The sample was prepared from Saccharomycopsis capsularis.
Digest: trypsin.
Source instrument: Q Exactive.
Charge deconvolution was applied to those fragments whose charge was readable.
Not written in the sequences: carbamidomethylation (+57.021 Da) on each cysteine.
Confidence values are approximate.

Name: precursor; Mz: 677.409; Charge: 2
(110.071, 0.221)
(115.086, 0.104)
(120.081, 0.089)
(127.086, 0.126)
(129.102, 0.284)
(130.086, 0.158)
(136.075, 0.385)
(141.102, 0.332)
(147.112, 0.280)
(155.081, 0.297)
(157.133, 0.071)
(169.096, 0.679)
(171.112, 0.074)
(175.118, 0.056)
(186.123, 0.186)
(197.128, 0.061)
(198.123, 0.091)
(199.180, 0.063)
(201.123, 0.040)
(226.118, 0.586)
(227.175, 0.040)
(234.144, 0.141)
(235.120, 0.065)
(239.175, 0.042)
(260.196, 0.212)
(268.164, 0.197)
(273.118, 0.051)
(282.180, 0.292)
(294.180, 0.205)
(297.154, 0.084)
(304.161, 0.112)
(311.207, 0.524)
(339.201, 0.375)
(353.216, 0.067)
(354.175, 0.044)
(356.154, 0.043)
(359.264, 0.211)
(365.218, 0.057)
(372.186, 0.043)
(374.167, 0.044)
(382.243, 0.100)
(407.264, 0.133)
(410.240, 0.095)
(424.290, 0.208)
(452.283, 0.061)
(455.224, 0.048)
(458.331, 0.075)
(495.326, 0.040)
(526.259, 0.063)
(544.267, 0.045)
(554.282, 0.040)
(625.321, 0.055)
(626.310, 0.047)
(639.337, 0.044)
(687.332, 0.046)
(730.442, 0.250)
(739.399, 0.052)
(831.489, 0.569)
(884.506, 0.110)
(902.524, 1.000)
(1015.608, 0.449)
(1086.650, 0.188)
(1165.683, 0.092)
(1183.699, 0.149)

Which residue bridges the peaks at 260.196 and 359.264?
With a residue mass of 99.068, valine (V) matches the gap of 99.068.

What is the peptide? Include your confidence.
IGPALATGNTVVLK - very high, 99%

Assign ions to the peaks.
127.086: internal-GP-CO, 129.102: y1-H2O, 130.086: y1-NH3, 141.102: internal-PA-CO, 147.112: y1, 155.081: internal-GP, 169.096: internal-PA, 171.112: b2, 201.123: internal-TV, 226.118: internal-GPA, 260.196: y2, 268.164: b3, 273.118: internal-TGN, 282.180: internal-PAL, 311.207: a4, 339.201: b4, 353.216: internal-PALA, 359.264: y3, 372.186: internal-GNTV, 374.167: internal-TGNT, 424.290: a5, 452.283: b5, 458.331: y4, 730.442: y7, 831.489: y8, 902.524: y9, 1015.608: y10, 1086.650: y11, 1165.683: y12-H2O, 1183.699: y12

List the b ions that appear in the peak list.
b2, b3, b4 and b5.